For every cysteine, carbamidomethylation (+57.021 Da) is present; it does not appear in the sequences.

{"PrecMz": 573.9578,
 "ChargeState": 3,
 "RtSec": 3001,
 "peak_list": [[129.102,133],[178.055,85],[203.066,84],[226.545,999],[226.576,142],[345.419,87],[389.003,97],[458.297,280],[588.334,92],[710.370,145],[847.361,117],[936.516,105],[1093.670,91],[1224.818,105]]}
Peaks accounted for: 458.297 is y4; 129.102 is y1-H2O; 588.334 is y10^2; 203.066 is b2
Proposed peptides:
1. SDVNELVM[+15.9949]SRDPLTK, probability 0.60
Observed mass: 1718.852 Da

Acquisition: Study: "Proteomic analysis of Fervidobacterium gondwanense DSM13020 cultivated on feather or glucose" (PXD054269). organism=Fervidobacterium gondwanense DSM 13020. The study asks which enzymes thermophilic Fervidobacterium strains use to degrade feather keratin, comparing cells grown on chicken feather or glucose as sole carbon source. This dataset covers the non-keratinolytic strain F. gondwanense DSM 13020, used as a negative control, with both cellular proteome and exoproteome analysed by label-free shotgun proteomics. Proteins extracted by bead-beating, short SDS-PAGE migration, single band excised, cysteine alkylation, trypsin digestion; peptides analysed on Orbitrap Exploris 480 in data-dependent mode; spectral counting quantification. Sample conditions: strain: DSM 13020; genome: CP126501. Enzyme: trypsin. For these measurements the instrument was Orbitrap Exploris 480.